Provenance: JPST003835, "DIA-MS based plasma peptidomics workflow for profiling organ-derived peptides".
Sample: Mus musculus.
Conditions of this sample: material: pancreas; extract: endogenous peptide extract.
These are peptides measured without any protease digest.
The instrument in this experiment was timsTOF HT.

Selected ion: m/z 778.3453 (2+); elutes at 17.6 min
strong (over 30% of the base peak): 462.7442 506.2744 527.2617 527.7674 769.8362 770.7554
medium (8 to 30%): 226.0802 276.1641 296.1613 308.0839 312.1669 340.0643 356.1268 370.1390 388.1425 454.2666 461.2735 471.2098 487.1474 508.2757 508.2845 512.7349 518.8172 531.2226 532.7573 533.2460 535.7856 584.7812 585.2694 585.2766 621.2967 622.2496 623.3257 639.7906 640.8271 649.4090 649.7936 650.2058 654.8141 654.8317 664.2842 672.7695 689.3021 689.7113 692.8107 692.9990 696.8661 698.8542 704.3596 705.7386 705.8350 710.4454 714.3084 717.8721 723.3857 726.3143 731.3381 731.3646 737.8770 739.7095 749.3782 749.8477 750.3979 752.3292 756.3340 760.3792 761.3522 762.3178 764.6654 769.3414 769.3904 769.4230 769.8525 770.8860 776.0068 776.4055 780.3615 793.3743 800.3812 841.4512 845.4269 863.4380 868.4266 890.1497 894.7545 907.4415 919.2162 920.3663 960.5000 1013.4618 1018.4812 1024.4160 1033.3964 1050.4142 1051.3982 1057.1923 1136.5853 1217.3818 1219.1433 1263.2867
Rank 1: SGNEDEFRDMVTR
Match probability: 0.99
Modifications: none | Theoretical neutral mass: 1554.6733 Da | Matched intensity: 21% | Cleavages seen: 6 of 12 | Precursor neutral mass: 1554.676 Da | Order not shown by the fragments: S1-E4, F7-R8, M10-V11, T12-R13
Fragment ions: [(276.16, "y2 +TR"), (506.27, "y4 +MV"), (621.30, "y5 +D"), (462.74, "y7 2+ +FR"), (527.26, "y8 2+ +E"), (584.78, "y9 2+ +D"), (388.14, "b4"), (1050.41, "b9"), (760.38, "y6-NH3"), (907.44, "y7-NH3"), (726.31, "y12-NH3 2+"), (370.14, "b4-H2O"), (1033.40, "b9-NH3"), (769.34, "precursor-H2O 2+"), (769.84, "precursor-NH3 2+")]